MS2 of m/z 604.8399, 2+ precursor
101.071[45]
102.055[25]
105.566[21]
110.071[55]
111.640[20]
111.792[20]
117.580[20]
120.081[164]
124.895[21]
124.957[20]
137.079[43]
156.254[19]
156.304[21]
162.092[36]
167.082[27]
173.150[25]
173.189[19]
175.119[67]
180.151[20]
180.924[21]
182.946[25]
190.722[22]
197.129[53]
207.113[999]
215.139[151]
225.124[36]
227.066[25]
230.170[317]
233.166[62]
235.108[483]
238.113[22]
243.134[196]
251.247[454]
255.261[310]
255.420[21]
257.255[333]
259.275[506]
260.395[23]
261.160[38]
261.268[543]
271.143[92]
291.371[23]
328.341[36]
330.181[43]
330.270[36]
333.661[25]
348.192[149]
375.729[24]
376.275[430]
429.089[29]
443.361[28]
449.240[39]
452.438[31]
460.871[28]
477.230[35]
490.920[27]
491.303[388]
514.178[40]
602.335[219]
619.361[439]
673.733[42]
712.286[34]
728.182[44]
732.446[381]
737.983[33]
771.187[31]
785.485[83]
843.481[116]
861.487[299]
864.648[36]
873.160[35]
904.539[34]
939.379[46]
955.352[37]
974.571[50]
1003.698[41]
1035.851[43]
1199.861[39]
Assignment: SFIELQDK[TMT6plex] (99%)
Theoretical neutral mass: 1207.6651 Da | Error: +0.1 ppm | Bonds covered: 6 of 7 | Protein's organism: Mytilus galloprovincialis | Measured neutral mass: 1207.665 Da | Order not fixed by the main ion series: S1-F2
Annotation: imm Q = 101.071 | imm E = 102.055 | imm F = 120.081 | a2 = 207.113 | int(IE-CO) = 215.139 | int(IE-H2O) = 225.124 | intact tag = 230.170 | int(FI-CO) = 233.166 | b2 = 235.108 | int(IE) = 243.134 | int(FI) = 261.160 | b3-H2O = 330.181 | b3 = 348.192 | y1 = 376.275 | a4 = 449.240 | b4 = 477.230 | y2 = 491.303 | y3-NH3 = 602.335 | y3 = 619.361 | y4 = 732.446 | y5-H2O = 843.481 | y5 = 861.487 | y6 = 974.571

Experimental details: Sample species: Mytilus galloprovincialis. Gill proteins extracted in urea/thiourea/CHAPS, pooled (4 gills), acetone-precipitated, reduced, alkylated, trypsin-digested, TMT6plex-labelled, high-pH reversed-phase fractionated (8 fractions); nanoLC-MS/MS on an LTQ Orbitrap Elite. Conditions of this sample: run type: fraction series; material: gills; mixed conditions: control, solvent control (acetone) and TDCPP 10 µg/L at 7 and 28 days; extract: high pH reversed-phase peptide fraction; fraction: fraction 2. Proteins were subjected to digestion with trypsin. These spectra were measured on LTQ Orbitrap Elite.